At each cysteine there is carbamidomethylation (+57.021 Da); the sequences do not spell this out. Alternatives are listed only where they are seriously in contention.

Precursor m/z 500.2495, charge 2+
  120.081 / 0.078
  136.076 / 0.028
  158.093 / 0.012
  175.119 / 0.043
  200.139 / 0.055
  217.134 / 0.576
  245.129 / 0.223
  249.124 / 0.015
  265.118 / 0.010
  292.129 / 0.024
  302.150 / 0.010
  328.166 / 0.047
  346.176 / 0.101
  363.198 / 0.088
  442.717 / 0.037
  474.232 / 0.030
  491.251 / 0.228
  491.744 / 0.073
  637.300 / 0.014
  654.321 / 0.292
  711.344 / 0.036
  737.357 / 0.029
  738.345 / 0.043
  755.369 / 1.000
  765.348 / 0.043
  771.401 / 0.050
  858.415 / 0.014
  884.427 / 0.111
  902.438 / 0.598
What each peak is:
y1 +R 175.119
y3 +ST 363.198
y5 +YQ 654.321
y6 +T 755.369
y7 +F 902.438
b2 +PF 245.129
b3 +T 346.176
b5 +YQ 637.300
y1-NH3 158.093
y4-NH3 474.232
y6-H2O 737.357
y6-NH3 738.345
y7-H2O 884.427
y7-H2O++ 442.717
b3-H2O 328.166
a2 217.134
internal FT 249.124
internal TY 265.118
internal YQ 292.129
immonium F 120.081
immonium Y 136.076
Best candidate: PFTYQSTR
P(correct): 0.99
Mods: none
Theoretical neutral mass: 998.4821 Da
Error: +2.3 ppm
Share of listed intensity explained: 87%
Cleavages seen: 5 of 7
Neutral mass: 998.484 Da
Residues the ladder does not order: Y4-Q5, S6-T7

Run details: In terms of species, the sample is from Homo sapiens. The data were collected using HCD fragmentation.